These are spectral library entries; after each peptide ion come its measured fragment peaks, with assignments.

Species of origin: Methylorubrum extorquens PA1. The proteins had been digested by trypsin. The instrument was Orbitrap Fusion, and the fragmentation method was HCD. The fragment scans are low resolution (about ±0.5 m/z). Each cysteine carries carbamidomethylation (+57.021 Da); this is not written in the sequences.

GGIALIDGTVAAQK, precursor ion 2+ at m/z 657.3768
299.14|100 (b4); 902.54|89 (y9);
789.49|88 (y8); 412.25|72 (b5);
384.18|61 (a5); 260.09|57;
228.17|49 (b3); 674.47|49 (y7);
129.13|44 (y1-H2O); 288.18|33;
843.54|29; 185.16|28;
136.15|28; 648.52|27 (precursor-H2O 2+);
271.13|27 (a4); 903.49|26 (y9 isotope);
346.08|25 (y3); 112.16|25;
417.18|24 (y4); 1025.52|24;
790.35|23 (y8 isotope); 367.24|23;
492.49|22; 253.27|22;
215.14|22; 199.20|20;
1026.63|19; 497.28|19 (a6);
516.46|19 (y5); 1015.64|19 (y10);
621.53|19; 200.21|19;
258.10|19 (y2-NH3); 242.20|18;
147.14|17 (y1); 532.57|17;
527.29|17; 175.12|17;
267.15|17; 617.07|16;
570.85|16; 300.12|16;
152.00|16; 120.18|15;
924.54|15; 549.27|15;
651.81|15; 525.54|15 (b6);
639.51|15; 504.22|15;
1016.67|15 (y10 isotope); 302.05|15;
157.18|15; 296.31|14;
583.36|14; 482.41|14;
649.55|13; 610.16|13;
214.19|13; 925.52|12;
552.94|12; 385.13|12;
495.45|12; 650.76|12
Match probability: 0.99

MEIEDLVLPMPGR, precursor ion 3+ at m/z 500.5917
557.34|100 (y5); 329.15|40 (y3);
279.06|17 (y5 2+); 558.33|15 (y5 isotope);
670.41|14 (y6); 312.14|13 (y3-NH3);
201.14|12; 731.40|12 (b6);
618.26|11 (b5); 460.21|9 (y4);
229.06|9; 261.08|9 (b2);
600.31|8 (b5-H2O); 175.10|8 (y1);
153.11|8; 152.05|8;
330.26|7; 358.19|7;
483.03|7; 487.29|6;
426.17|6; 136.15|6;
699.52|6; 489.33|6;
717.30|5; 374.12|5 (b3);
129.18|5; 269.20|5;
215.01|5; 559.38|4;
830.35|4 (b7); 439.21|4;
572.36|4; 471.23|4;
185.31|4; 602.45|4;
130.19|4; 457.07|4;
484.24|4; 243.17|4;
672.40|4; 686.39|4;
556.72|4; 120.15|4;
395.29|4; 443.30|3;
703.51|3; 143.12|3;
503.19|3 (b4); 570.33|3;
441.17|3; 328.24|3;
492.36|3; 588.33|3;
335.61|3; 620.63|3;
573.45|3; 288.25|3;
425.30|3; 459.20|3;
200.19|3; 540.44|3;
474.48|3; 411.43|3
Match probability: 0.99

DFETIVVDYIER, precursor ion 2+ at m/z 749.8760
893.54|100 (y7); 235.14|74 (a2);
894.67|70 (y7 isotope); 475.15|63 (b4-H2O);
263.02|62 (b2); 795.51|51;
738.59|50; 551.48|49;
580.16|48 (y4); 1054.50|45;
120.16|42 (imm F); 895.68|41;
588.09|41; 945.23|40;
821.30|37; 695.09|37 (y5);
794.45|35 (y6); 213.21|35;
136.20|34 (imm Y); 560.43|34;
839.24|34; 1006.72|33 (y8);
969.73|32; 762.73|30;
175.19|29 (y1); 744.87|29;
554.67|29 (y9 2+); 618.38|28;
911.03|28; 217.11|28;
970.37|27; 392.04|27 (b3);
612.88|27; 424.91|26;
596.31|26; 304.14|25 (y2);
147.14|25; 157.21|25 (y1-H2O);
1108.71|25; 735.08|25;
417.21|24 (y3); 459.14|24;
511.32|24; 654.56|24;
512.54|24; 331.09|24;
399.23|24 (y3-H2O); 588.98|23;
129.16|23; 701.37|23;
809.27|23; 159.16|23;
493.15|23 (b4); 614.09|22;
754.95|22; 824.83|22;
690.71|21; 462.41|21;
518.57|21; 1122.77|21;
567.57|21; 696.16|21 (y5 isotope);
891.21|20; 633.72|20
Match probability: 0.99